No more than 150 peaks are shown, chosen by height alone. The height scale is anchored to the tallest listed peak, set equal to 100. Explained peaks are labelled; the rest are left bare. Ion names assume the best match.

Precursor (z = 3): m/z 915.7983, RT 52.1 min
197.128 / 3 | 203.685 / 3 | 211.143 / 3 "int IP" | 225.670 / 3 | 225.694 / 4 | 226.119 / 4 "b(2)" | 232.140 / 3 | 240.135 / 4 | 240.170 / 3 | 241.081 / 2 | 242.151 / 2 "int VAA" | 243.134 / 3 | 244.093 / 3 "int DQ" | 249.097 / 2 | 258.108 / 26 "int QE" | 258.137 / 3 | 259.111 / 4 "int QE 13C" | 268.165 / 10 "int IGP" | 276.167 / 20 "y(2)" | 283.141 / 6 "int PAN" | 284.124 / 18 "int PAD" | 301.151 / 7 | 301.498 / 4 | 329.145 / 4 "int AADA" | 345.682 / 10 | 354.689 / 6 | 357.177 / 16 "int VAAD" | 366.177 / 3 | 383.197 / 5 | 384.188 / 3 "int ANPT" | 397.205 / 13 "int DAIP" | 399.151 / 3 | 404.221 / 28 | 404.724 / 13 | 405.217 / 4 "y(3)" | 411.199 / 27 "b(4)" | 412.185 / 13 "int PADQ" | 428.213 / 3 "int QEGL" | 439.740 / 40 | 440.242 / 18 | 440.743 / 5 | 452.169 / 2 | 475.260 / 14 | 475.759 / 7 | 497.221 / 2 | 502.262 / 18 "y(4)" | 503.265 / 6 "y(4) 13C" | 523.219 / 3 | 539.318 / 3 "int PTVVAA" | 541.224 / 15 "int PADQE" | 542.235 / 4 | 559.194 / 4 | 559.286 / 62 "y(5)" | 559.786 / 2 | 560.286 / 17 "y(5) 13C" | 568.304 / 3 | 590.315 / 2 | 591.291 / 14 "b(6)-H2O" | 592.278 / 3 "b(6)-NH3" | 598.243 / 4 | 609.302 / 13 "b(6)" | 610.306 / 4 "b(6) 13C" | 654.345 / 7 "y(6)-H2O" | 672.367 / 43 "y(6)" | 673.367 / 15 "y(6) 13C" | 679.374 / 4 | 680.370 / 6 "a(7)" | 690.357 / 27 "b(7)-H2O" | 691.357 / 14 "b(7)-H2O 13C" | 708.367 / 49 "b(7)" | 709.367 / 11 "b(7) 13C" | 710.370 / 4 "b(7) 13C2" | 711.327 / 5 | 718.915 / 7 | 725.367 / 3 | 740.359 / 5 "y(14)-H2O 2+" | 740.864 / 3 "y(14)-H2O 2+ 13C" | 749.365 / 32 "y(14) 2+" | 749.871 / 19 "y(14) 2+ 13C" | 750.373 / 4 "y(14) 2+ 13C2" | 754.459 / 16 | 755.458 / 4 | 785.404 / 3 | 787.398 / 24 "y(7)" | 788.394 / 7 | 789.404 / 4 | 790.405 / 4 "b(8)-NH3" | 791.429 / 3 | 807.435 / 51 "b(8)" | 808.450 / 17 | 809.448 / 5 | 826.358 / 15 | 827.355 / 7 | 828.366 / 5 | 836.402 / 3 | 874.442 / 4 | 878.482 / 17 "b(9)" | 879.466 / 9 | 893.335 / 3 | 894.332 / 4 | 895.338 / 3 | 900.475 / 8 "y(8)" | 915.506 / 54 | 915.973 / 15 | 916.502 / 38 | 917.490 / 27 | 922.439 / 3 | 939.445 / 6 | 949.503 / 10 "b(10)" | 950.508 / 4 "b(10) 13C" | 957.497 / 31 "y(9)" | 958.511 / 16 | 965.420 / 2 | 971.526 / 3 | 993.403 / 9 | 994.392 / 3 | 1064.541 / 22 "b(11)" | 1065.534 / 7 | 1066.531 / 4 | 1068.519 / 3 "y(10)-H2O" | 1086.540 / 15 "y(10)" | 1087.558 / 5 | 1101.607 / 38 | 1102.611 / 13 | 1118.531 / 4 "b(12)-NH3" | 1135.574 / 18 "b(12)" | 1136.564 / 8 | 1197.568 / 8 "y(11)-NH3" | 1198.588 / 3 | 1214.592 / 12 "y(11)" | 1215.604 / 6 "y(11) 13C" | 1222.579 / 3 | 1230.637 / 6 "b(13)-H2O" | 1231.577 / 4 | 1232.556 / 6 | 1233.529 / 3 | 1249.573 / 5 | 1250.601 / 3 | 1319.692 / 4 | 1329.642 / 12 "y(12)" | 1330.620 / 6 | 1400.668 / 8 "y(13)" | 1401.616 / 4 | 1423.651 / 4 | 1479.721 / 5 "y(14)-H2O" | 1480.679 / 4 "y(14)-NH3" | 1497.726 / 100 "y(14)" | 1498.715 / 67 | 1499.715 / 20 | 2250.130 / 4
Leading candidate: [+57.0215]-APANPTVVAADAIPADQEGLDIGPETR
ID confidence: more likely than not, 70%
Alternatives: something else, less likely, 30%
Observed mass: 2744.373 Da

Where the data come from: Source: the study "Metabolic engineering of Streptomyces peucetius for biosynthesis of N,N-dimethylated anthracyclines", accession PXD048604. The sample was obtained from Streptomyces peucetius subsp. caesius. Proteins were cut into peptides with trypsin. Acquisition details: instrument Q Exactive HF, fragmentation HCD.